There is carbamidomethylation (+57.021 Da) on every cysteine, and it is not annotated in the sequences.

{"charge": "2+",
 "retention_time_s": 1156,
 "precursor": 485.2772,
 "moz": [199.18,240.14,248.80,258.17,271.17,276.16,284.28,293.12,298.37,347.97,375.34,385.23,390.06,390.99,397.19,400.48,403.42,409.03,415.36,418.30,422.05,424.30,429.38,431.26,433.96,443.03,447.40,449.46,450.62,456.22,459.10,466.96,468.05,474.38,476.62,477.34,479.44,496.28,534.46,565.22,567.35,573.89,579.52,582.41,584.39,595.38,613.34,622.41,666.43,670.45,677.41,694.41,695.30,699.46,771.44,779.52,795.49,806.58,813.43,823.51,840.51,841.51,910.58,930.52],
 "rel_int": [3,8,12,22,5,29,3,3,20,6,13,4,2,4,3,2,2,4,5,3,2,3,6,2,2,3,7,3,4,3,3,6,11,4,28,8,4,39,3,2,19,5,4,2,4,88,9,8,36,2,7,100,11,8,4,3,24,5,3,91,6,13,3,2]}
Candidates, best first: {"RNPQVVEK": "near certain, 99%"}
Calculated mass: 968.5403 Da
Precursor error: -0.5 ppm
Intensity explained: 74%
Backbone bonds with an ion: 6 of 7
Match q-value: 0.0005
Residues whose order the peaks leave open: P3-Q4
Peak assignments: 248.80 [b_4++]; 258.17 [y_2-H2O]; 271.17 [b_2]; 276.16 [y_2]; 298.37 [b_5++]; 375.34 [y_3]; 474.38 [y_4]; 476.62 [precursor-H2O++]; 496.28 [b_4]; 567.35 [a_5]; 584.39 [y_5-H2O]; 595.38 [b_5]; 666.43 [a_6]; 677.41 [b_6-NH3]; 694.41 [b_6]; 695.30 [b_6 isotope]; 699.46 [y_6]; 795.49 [y_7-H2O or a_7]; 813.43 [y_7]; 823.51 [b_7]

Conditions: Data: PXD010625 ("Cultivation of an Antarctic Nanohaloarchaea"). The sample: run type: fraction series; organism: Candidatus Nanohaloarchaeum antarcticus with Halorubrum lacusprofundi (enrichment co-culture); material: cells (whole cell protein extract); extract: SDS-PAGE gel slice, in-gel trypsin digest; fraction: gel slice 52-95 kDa. Protein digestion was performed with trypsin. Mass spectrometer used: Orbitrap Fusion Lumos. Fragments were measured at unit resolution, so match them within 0.5 m/z.